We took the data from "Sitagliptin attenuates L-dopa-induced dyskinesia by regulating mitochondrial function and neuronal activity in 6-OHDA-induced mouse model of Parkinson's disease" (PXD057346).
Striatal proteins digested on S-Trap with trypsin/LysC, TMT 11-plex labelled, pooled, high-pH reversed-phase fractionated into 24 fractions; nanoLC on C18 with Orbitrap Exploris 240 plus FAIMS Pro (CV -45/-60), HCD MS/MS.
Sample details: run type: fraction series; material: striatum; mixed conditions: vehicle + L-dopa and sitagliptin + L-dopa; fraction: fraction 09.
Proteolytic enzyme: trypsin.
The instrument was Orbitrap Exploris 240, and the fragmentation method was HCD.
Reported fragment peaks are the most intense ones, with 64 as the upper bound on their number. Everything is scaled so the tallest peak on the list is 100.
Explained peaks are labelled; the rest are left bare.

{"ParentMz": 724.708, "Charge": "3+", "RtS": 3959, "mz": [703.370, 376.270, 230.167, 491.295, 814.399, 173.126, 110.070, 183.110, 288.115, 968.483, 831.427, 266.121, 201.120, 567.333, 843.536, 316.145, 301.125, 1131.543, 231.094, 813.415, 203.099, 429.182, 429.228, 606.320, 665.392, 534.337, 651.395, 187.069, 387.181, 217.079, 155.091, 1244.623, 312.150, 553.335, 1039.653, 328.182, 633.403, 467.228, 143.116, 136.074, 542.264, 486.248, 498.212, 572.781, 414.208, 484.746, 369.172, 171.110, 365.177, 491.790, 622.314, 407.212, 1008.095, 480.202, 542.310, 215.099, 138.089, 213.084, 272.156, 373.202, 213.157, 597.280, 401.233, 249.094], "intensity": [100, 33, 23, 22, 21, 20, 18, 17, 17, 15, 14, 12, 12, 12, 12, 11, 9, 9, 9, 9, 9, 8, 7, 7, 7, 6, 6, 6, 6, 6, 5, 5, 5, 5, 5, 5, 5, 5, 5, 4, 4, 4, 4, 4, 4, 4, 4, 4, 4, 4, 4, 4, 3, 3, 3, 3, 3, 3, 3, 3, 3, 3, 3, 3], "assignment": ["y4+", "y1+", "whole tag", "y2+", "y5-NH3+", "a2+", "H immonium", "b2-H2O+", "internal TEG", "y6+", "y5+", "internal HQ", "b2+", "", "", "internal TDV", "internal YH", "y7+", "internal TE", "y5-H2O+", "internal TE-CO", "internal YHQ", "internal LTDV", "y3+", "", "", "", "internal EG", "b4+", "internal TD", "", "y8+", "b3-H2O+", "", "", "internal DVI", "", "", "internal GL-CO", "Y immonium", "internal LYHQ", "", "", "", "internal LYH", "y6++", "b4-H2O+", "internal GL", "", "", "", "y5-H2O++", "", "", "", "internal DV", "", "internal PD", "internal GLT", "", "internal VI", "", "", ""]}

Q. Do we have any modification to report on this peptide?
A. Yes. Modification(s): a TMT 6/10/11-plex tag on K17.

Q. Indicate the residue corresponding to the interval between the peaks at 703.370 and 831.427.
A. A difference of 128.057 is observed; it matches glutamine (Q), residue mass 128.059.

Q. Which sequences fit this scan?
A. VTEGLTDVILYHQPDDK(tmt), 99%

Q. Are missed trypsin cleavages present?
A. No missed sites.

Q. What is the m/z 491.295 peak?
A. m/z 491.295 represents y2+, namely the last 2 residues (DK), charge 1+.

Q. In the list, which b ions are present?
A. b2 and b4.

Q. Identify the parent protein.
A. Heterogeneous nuclear ribonucleoprotein Q (Syncrip, Q7TMK9), residues 266 to 282.